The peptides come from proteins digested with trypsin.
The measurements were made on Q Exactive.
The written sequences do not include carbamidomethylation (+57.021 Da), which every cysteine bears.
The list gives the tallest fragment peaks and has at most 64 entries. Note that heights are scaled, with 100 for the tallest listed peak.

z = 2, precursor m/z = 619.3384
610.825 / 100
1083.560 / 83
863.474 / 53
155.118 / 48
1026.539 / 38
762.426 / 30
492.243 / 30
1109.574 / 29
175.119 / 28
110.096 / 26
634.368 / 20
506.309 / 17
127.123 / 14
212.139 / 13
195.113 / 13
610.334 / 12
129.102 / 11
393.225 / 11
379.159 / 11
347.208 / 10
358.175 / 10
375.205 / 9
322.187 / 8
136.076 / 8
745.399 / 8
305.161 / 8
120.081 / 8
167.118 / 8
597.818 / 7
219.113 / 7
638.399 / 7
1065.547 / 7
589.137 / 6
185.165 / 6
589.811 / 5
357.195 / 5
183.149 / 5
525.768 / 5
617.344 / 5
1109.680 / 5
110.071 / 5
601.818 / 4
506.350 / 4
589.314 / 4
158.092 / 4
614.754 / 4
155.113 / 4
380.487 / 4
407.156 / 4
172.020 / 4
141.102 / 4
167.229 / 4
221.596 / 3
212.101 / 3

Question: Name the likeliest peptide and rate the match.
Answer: {"[+26.0157]-KGYTQQLAFR": "strong"}

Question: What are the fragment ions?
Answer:
120.081 immonium F
127.123 a1
136.076 immonium Y
155.118 b1
158.092 y1-NH3
175.119 y1
195.113 b2-NH3
212.139 b2
219.113 int AF
305.161 y2-NH3
322.187 y2
347.208 a3
357.195 b3-H2O
358.175 b3-NH3
375.205 b3
393.225 y3
506.309 y4
610.334 prec-H2O 2+
610.825 prec-NH3 2+
617.344 y5-NH3
634.368 y5
745.399 y6-NH3
762.426 y6
863.474 y7
1026.539 y8
1065.547 y9-H2O
1083.560 y9

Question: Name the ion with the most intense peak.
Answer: The peak at m/z 610.825 is prec-NH3 2+: the whole peptide after loss of ammonia.

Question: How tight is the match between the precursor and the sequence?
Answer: The calculated m/z comes out at 619.3380, for an error of +0.6 ppm.